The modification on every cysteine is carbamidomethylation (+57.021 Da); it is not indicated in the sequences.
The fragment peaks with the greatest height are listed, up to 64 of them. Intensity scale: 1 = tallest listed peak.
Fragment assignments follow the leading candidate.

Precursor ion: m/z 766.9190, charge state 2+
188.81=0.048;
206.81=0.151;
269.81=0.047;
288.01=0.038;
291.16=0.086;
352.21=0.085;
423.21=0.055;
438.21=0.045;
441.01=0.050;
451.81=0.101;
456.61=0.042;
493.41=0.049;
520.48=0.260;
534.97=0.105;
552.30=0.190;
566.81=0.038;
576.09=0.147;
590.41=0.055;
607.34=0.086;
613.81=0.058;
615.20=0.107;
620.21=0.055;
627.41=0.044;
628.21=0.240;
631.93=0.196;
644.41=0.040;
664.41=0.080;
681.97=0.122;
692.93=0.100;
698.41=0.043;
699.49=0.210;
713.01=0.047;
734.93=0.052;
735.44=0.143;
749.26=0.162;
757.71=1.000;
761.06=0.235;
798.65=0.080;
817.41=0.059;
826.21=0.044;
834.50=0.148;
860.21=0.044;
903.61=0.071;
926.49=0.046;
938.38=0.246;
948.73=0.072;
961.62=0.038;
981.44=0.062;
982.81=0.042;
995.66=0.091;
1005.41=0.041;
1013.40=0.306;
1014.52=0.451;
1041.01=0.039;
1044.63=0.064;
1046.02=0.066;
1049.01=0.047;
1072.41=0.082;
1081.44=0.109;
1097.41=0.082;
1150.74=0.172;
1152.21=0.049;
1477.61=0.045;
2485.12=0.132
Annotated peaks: y(3) at 291.16, y(4) at 438.21, y(6) at 552.30, y(7) at 699.49, y(8) at 798.65, y(9) at 926.49, y(10) at 1013.40, y(11) at 1150.74, y(11)^2 at 576.09, y(13)^2 at 681.97, b(5) at 520.48, b(6) at 607.34, b(7) at 735.44, b(8) at 834.50, b(9) at 981.44, y(10)-18 at 995.66, y(11)-18^2 at 566.81, b(6)-17 at 590.41, b(8)-17 at 817.41, parent-18^2 at 757.71
Rank 1: LGVIHSQVFGGFSGK
Chance of being right: 99%
Molecular formula: C71H109N19O19; Theoretical neutral mass: 1531.8147 Da; Explained intensity: 46%; Backbone bonds with an ion: 9 of 14; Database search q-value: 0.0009; Taxon: Desulfonema magnum; Residues whose order the peaks leave open: L1-G2, V3-I4, S13-K15

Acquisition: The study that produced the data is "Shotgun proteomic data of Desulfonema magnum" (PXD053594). The sample is from Desulfonema magnum str. Montpellier. Proteins were digested with trypsin. The data come from Bruker Daltonics amaZon series. Fragments were measured at unit resolution, so match them within 0.5 m/z.